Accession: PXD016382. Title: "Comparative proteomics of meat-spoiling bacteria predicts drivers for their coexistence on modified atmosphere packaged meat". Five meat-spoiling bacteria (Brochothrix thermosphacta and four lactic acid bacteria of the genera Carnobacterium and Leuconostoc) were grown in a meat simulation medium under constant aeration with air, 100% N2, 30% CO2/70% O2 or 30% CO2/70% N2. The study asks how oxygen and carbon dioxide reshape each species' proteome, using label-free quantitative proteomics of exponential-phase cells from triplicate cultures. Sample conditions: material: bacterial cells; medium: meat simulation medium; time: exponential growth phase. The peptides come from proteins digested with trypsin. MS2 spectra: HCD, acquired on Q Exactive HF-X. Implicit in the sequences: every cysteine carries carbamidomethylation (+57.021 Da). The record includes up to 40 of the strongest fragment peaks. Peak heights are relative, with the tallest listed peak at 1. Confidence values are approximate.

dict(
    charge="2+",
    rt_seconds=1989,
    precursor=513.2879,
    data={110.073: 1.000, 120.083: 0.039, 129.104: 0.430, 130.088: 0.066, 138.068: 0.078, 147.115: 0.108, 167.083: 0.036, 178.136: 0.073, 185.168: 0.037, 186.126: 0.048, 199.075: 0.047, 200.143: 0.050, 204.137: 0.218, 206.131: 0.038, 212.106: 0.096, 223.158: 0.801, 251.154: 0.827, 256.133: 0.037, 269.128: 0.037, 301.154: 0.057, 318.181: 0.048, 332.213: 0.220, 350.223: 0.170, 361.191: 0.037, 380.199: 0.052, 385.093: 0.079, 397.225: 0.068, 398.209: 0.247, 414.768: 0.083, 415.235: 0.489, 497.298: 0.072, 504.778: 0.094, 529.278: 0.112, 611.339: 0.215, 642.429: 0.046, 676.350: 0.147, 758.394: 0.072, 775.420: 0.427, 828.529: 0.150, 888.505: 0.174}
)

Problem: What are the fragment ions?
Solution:
y1 +K: 147.115
y2 +G: 204.137
y3 +N: 318.181
y4 +P: 415.235
y5 +N: 529.278
y6 +F: 676.350
y7 +V: 775.420
y8 +L: 888.505
b2 +HL: 251.154
b3 +V: 350.223
b4 +F: 497.298
b5 +N: 611.339
y1-H2O: 129.104
y1-NH3: 130.088
y2-H2O: 186.126
y3-NH3: 301.154
y4-H2O: 397.225
y4-NH3: 398.209
y7-NH3: 758.394
b3-H2O: 332.213
a2: 223.158
precursor-NH3^2: 504.778
int(NP): 212.106
int(PNG): 269.128
int(VFN): 361.191
H immonium: 110.073
F immonium: 120.083

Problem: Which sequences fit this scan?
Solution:
- HLVFNPNGK	99%

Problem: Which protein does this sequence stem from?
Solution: Lactonase family protein (RAK27_01420, A0AAW9JP01, Carnobacterium maltaromaticum), residues 194 to 202.

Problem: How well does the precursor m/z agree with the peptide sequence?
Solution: theoretical_mz=513.2800; error=+15.4 ppm.

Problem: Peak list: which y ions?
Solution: y1, y2, y3, y4, y5, y6, y7 and y8.

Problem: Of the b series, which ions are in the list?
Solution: b2, b3, b4 and b5.